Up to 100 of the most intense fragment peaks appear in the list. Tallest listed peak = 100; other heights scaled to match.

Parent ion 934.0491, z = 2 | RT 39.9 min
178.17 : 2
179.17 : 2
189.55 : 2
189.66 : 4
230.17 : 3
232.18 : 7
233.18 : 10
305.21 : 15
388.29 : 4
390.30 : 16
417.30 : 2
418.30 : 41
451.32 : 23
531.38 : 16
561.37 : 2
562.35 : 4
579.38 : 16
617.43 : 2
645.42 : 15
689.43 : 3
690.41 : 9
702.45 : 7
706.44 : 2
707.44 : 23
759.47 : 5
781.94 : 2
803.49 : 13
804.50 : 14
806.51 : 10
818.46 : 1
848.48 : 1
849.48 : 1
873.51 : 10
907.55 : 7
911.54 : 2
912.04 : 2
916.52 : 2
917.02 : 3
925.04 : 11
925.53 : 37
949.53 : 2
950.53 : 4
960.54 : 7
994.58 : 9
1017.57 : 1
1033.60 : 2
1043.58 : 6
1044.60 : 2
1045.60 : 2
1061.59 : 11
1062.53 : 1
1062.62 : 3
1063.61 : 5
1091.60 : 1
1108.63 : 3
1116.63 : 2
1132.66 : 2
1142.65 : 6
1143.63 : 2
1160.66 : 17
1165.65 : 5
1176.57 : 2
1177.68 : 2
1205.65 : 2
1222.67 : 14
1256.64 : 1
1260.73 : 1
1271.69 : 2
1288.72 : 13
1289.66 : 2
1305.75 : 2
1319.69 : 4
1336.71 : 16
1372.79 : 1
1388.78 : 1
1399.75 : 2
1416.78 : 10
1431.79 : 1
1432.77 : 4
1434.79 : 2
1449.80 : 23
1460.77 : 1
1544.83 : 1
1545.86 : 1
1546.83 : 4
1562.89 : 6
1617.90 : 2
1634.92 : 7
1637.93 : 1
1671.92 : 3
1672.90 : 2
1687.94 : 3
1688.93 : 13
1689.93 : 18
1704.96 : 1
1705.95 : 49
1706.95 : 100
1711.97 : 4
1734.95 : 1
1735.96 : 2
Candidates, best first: {"(+304.21)-ILNGGNSTVQQK(+304.21)": "99%"}
Modifications: a TMTpro tag on the N-terminus and a TMTpro tag on K12
Theoretical neutral mass: 1866.0820 Da
Intensity explained: 57%
Backbone bonds with an ion: 11 of 11
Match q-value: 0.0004
Protein: Ryanodine receptor 2 (Ryr2, E9Q401)
Protein's organism: Mus musculus
Observed mass: 1866.084 Da
Assignments: {"418.30": "b1", "925.53": "precursor-NH3++", "707.44": "y3", "1449.80": "y11", "451.32": "y1", "1160.66": "b9", "531.38": "b2", "1336.71": "y10", "390.30": "a1", "579.38": "y2", "305.21": "tag ion", "645.42": "b3", "1222.67": "y9", "1288.72": "b10", "925.04": "precursor-H2O++", "1061.59": "b8", "806.51": "y4", "1416.78": "b11", "873.51": "b6", "690.41": "y3-NH3", "994.58": "y6", "960.54": "b7", "907.55": "y5", "702.45": "b4", "1142.65": "b9-H2O", "1043.58": "b8-H2O", "1165.65": "y8", "759.47": "b5", "562.35": "y2-NH3", "1432.77": "y11-NH3", "1319.69": "y10-NH3", "1108.63": "y7", "689.43": "y3-H2O", "1271.69": "b10-NH3", "617.43": "a3", "1132.66": "a9", "1033.60": "a8", "561.37": "y2-H2O", "1143.63": "b9-NH3", "1205.65": "y9-NH3", "1399.75": "b11-NH3", "1388.78": "a11", "1260.73": "a10", "1431.79": "y11-H2O", "1091.60": "y7-NH3"}

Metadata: Sample source (organism): Mus musculus. Recorded for this sample: extract: streptavidin-enriched biotinylated proteins; fraction: fraction 9. The protease used was trypsin. Frag. method: HCD.